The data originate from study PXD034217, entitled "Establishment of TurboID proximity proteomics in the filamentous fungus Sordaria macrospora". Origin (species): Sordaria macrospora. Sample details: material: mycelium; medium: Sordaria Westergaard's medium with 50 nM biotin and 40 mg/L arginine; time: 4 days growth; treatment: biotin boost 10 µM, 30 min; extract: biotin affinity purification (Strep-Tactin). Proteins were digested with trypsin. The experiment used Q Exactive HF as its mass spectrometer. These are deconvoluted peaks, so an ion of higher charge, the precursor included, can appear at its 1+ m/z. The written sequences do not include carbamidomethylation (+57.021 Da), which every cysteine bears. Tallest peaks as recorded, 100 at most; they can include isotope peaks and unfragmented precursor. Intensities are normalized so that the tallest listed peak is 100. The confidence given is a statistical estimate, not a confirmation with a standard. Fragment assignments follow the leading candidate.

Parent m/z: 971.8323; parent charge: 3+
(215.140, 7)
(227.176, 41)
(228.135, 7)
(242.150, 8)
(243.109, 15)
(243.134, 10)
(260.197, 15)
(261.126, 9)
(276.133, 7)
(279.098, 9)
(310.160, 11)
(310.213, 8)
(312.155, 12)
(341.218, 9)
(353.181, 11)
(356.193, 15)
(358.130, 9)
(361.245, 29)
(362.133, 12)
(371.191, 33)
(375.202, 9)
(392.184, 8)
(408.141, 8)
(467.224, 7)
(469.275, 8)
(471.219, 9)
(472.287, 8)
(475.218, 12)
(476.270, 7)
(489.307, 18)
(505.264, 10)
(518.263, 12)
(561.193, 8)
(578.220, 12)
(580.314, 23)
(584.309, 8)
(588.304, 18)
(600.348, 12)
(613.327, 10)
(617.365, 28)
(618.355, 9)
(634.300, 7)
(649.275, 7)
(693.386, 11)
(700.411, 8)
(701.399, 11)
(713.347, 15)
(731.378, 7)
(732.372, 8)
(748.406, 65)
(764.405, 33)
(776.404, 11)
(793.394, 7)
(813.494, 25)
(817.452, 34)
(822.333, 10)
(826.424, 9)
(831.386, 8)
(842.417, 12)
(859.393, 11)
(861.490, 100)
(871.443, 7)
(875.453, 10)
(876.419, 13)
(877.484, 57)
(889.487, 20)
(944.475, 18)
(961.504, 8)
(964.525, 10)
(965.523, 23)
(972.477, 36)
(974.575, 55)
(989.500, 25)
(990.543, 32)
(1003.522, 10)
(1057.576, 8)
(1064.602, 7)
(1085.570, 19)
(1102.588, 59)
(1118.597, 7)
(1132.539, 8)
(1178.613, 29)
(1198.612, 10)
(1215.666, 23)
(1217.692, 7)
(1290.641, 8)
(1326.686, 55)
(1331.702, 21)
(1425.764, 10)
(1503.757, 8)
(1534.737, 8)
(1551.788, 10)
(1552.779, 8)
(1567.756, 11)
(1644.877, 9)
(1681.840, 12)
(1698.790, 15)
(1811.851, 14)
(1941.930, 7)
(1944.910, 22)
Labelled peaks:
b2 227.176
y2 260.197
internal NIL 341.218
internal T[+27.9949]LQ-H2O 353.181
internal LQN 356.193
y3 361.245
internal T[+27.9949]LQ 371.191
internal LYD 392.184
internal YDT[+27.9949] 408.141
internal LQNI 469.275
internal DNQI 471.219
y4-NH3 472.287
y4 489.307
b4 505.264
y5 617.365
b5 634.300
y6-NH3 731.378
y6 748.406
y13^2 776.404
y7 861.490
b7 875.453
a8 961.504
y8 974.575
b8 989.500
b9-NH3 1085.570
b9 1102.588
b10 1215.666
y11 1331.702
y13-NH3 1534.737
y13 1551.788
y13 isotope 1552.779
b15 1811.851
What it could be:
1. LLYDT[+27.9949]LQNILM[+15.9949]GYDNQIIMQQTLK [40%]
2. something else [60%]